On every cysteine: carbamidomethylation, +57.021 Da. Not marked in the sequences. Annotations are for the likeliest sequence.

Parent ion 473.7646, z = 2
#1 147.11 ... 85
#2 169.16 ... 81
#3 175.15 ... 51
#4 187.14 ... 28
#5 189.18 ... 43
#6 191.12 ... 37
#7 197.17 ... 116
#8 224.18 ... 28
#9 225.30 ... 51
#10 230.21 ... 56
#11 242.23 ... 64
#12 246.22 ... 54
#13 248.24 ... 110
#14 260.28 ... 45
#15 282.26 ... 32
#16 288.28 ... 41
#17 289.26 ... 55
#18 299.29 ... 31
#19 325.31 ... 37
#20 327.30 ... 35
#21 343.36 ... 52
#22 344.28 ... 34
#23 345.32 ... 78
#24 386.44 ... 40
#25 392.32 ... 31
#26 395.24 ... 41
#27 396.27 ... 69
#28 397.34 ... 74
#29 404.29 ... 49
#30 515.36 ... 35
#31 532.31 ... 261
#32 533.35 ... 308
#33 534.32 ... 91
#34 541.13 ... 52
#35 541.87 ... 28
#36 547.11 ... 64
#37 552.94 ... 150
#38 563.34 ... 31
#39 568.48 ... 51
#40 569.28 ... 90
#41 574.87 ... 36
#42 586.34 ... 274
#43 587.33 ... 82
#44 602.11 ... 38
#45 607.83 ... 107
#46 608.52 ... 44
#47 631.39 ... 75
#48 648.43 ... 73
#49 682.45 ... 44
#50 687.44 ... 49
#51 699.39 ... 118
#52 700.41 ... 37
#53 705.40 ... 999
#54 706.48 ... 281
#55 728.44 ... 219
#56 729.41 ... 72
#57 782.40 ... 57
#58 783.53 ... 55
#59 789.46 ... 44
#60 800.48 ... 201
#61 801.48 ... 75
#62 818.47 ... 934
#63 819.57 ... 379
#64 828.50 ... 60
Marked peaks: 147.11 (y1), 248.24 (y2), 533.35 (y5), 648.43 (y6), 705.40 (y7), 818.47 (y8), 242.23 (b2), 299.29 (b3), 586.34 (b6), 699.39 (b7), 800.48 (b8), 343.36 (y3-18), 515.36 (y5-18), 631.39 (y6-17), 687.44 (y7-18), 224.18 (b2-18), 225.30 (b2-17), 282.26 (b3-17), 396.27 (b4-18), 397.34 (b4-17), 569.28 (b6-17), 682.45 (b7-17), 782.40 (b8-18), 534.32 (y5 isotope), 587.33 (b6 isotope), 700.41 (b7 isotope), 706.48 (y7 isotope), 819.57 (y8 isotope)
Potential peptides:
  KLGDGDITK	0.99
Modified residues: none | Elemental formula: C40H71N11O15 | Error: +1.6 ppm | Backbone bonds with an ion: 7 of 8 | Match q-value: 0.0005

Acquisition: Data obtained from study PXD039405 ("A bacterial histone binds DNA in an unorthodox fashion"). Conditions of this sample: organism: Bdellovibrio bacteriovorus; material: cells; extract: sucrose gradient top fraction (soluble cytosolic proteins); method: LTQ Orbitrap Velos, CID, 120 min stepped gradient. Digest: trypsin. Fragmentation was done with CID. Low-resolution MS/MS; allow 0.5 m/z on fragment masses.